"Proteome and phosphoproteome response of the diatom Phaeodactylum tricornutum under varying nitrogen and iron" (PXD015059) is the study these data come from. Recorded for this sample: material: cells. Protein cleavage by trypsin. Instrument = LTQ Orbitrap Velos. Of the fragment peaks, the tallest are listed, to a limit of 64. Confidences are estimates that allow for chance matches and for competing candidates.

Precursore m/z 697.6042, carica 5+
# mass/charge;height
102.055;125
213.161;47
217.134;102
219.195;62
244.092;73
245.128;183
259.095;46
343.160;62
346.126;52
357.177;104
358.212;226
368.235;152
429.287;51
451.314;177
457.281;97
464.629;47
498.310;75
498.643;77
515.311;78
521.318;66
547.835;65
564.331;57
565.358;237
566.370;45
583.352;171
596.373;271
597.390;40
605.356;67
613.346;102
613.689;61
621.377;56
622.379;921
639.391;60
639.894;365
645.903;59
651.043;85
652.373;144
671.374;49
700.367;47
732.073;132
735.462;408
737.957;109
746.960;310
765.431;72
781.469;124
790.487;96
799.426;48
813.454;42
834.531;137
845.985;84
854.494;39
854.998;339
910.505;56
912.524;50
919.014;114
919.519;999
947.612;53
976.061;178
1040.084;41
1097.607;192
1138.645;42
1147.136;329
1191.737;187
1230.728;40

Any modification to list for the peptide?
Yes, it carries an iTRAQ 8-plex tag on the N-terminus, an iTRAQ 8-plex tag on K1 and an iTRAQ 8-plex tag on K23.

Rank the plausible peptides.
[+304.2054]-K[+304.2054]ELDALLTSEELQDVPFLVLGNK[+304.2054] (near certain)

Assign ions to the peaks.
102.06 immonium E; 213.16 internal LV; 217.13 internal PF-CO; 244.09 internal QD; 245.13 internal PF; 343.16 internal QDV; 357.18 internal LQD; 358.21 internal PFL; 368.24 y4(2+); 451.31 y1; 457.28 internal VPFL; 547.84 b4(2+); 565.36 y2; 583.35 b5(2+); 596.37 y8(2+); 605.36 y3-NH3; 622.38 y3; 639.89 b6(2+); 645.90 y9(2+); 735.46 y4; 737.96 b8-H2O(2+); 746.96 b8(2+); 781.47 b9-H2O(2+); 834.53 y5; 845.99 b10-H2O(2+); 855.00 b10(2+); 910.51 b11-H2O(2+); 919.52 b11(2+); 947.61 y6; 976.06 b12(2+); 1040.08 b13(2+); 1097.61 b14(2+); 1147.14 b15(2+); 1191.74 y8

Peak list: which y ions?
y1, y2, y3, y4, y5, y6, y8 and y9.